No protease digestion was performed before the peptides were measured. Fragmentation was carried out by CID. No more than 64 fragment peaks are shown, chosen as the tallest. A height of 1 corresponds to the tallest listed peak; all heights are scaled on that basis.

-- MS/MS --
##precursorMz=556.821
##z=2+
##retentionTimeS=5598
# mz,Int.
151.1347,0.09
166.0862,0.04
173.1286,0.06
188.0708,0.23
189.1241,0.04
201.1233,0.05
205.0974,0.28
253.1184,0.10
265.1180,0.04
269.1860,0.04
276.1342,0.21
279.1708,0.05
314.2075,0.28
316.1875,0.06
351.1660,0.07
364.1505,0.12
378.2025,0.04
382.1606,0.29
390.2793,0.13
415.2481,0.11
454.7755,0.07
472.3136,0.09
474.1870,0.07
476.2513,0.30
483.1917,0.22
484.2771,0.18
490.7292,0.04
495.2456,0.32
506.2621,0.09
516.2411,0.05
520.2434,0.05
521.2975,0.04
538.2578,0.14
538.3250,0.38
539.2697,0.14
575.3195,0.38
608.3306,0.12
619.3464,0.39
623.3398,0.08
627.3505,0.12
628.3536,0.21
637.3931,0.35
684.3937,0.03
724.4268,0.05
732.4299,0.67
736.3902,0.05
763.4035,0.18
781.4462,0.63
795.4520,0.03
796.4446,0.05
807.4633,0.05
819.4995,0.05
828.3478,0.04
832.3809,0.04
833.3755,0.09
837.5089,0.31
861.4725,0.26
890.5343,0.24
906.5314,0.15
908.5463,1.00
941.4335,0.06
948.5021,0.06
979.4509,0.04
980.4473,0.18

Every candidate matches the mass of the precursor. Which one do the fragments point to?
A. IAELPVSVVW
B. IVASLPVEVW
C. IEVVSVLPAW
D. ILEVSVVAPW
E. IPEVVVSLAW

Option E. For the b and y ions, the match counts are 2 for A, 2 for B, 4 for C, 2 for D and 9 for E.

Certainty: confident
Labelled peaks: 205.10 -> y1, 276.13 -> y2, 476.25 -> y4, 538.33 -> b5, 575.32 -> y5, 637.39 -> b6, 724.43 -> b7, 819.50 -> b8-18, 837.51 -> b8, 890.53 -> b9-18, 908.55 -> b9
Likely interfering peptide: TYIQILESF/2 at m/z 557.30, with 166.09 -> y1, 253.12 -> y2, 265.12 -> b2, 378.20 -> b3, 382.16 -> y3, 495.25 -> y4, 506.26 -> b4, 608.33 -> y5, 619.35 -> b5, 732.43 -> b6, 736.39 -> y6, 861.47 -> b7, 948.50 -> b8